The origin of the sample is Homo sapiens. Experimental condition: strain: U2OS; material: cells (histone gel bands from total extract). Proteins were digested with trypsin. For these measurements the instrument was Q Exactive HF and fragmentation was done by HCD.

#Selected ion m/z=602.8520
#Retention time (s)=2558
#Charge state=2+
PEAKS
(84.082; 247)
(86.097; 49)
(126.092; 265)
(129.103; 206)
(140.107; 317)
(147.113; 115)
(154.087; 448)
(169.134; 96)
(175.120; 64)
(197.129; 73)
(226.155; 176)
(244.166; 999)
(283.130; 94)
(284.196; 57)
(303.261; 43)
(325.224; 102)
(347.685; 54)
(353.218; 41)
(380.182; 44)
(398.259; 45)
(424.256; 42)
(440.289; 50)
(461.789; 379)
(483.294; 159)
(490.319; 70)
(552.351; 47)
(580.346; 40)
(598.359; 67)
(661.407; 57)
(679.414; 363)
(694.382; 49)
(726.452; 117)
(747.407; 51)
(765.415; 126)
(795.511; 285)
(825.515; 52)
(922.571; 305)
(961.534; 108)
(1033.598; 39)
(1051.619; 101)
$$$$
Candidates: unassigned